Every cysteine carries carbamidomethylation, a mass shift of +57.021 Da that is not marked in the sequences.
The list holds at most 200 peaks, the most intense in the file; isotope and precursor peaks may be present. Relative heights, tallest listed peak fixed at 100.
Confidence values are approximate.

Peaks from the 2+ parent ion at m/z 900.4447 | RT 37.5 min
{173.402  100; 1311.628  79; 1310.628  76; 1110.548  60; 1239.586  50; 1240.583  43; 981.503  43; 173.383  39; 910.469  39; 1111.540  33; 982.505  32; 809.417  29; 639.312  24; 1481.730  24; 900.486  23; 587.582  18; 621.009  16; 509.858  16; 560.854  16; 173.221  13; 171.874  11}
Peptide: GVYGLAEEATGIYETAR, 0.90
Modified residues: none | Mass error: +0.6 ppm | Matched intensity: 60% | Bond coverage: 7 of 16 | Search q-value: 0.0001 | Measured neutral mass: 1798.875 Da
Marked peaks: 639.312 = y5+; 809.417 = y7+; 910.469 = y8+; 981.503 = y9+; 982.505 = y9+ 13C; 1110.548 = y10+; 1239.586 = y11+; 1240.583 = y11+ 13C; 1310.628 = y12+; 1311.628 = y12+ 13C

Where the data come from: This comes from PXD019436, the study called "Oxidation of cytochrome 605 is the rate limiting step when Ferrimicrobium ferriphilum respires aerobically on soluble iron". Sample: Ferrimicrobium acidiphilum DSM 19497. Sample details: run type: fraction series; strain: DSM 19497; material: cells; fraction: basic reverse phase fraction 08. The sample was digested using trypsin. The fragmentation method was HCD, and the measurements were made on Orbitrap Fusion.